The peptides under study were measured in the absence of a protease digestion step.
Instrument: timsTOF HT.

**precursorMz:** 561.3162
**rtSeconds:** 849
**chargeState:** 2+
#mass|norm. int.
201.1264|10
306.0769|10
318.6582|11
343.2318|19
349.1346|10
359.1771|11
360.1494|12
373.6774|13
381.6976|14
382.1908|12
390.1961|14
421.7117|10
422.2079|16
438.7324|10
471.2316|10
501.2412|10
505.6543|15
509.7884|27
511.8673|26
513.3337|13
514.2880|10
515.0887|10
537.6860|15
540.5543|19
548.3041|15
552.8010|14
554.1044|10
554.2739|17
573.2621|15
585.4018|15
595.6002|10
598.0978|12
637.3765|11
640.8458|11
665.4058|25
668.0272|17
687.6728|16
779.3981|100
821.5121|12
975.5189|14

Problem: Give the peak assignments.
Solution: y3 (343.2318); y6 (665.4058); y7 (821.5121); b4 (554.2739); b6 (779.3981); b6^2+ (390.1961); b7^2+ (438.7324); b8 (975.5189); parent-NH3^2+ (552.8010)

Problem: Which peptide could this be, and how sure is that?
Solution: NWRPPQPVK, 99%

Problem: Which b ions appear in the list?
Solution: b4, b6, b7 and b8.

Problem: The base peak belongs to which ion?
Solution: m/z 779.3981, ion b6, the first 6 residues (NWRPPQ), charge 1+.

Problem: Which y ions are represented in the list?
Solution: y3, y6 and y7.